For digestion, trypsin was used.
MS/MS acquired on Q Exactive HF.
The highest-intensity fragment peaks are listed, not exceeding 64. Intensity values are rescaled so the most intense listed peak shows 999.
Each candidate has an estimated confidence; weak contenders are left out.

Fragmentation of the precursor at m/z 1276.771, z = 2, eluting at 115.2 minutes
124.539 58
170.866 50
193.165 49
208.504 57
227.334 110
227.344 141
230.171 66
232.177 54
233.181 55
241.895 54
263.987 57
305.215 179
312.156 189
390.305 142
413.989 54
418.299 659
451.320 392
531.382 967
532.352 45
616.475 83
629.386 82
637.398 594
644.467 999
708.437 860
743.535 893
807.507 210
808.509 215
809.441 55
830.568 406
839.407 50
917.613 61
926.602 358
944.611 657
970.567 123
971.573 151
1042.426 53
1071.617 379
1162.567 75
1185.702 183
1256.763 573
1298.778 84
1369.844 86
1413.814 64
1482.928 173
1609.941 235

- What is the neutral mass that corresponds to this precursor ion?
  2551.527 Da, obtained as 2 × (m/z − 1.00728).

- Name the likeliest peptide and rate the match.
  [+304.2071]-LLIVSNPVDILTYVAWK[+304.2071]
Match confidence: 90%
Lower-ranked matches: [+304.2071]-IIIVSNPVDILTYVAWK[+304.2071], 5%
I/L variants: identical fragment masses.

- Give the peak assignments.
  451.320 is y1 | 637.398 is y2 | 708.437 is y3 | 807.507 is y4 | 970.567 is y5 | 1071.617 is y6 | 418.299 is b1 | 531.382 is b2 | 644.467 is b3 | 743.535 is b4 | 830.568 is b5 | 944.611 is b6 | 926.602 is b6-H2O | 390.305 is a1 | 616.475 is a3 | 312.156 is int(PVD) | 305.215 is intact tag | 808.509 is y4 13C

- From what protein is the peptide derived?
  L-lactate dehydrogenase A chain (Ldha, P04642), residues 133 to 149; number of other genes with the same peptide: 5.

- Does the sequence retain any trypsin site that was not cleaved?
  None were missed.

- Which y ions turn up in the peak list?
  y1, y2, y3, y4, y5 and y6.

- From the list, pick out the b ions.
  b1, b2, b3, b4, b5 and b6.